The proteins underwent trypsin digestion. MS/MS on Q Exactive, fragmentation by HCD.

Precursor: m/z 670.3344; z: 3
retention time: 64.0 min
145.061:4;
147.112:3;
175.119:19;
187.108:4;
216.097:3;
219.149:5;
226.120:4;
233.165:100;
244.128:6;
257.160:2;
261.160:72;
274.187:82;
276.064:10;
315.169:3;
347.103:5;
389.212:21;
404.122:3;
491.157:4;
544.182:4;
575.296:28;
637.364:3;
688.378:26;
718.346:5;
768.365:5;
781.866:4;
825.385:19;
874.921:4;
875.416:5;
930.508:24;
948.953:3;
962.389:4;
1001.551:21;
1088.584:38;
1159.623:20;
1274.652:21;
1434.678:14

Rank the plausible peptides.
LFVSGAC(+57.02)DASAK(+114.04)LWDVR
Reliability: almost certain
Could also be: none in contention

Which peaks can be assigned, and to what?
internal SG 145.061, y1 175.119, internal VS 187.108, internal SGA 216.097, internal VSG-H2O 226.120, a2 233.165, internal VSG 244.128, y2-NH3 257.160, b2 261.160, y2 274.187, internal C(+57.02)D 276.064, internal AC(+57.02)D 347.103, y3 389.212, internal GAC(+57.02)D 404.122, y4 575.296, y5 688.378, y13++ 781.866, y14++ 825.385, y15++ 874.921, y15++ iso1 875.416, y6 930.508, y7 1001.551, y8 1088.584, y9 1159.623, y10 1274.652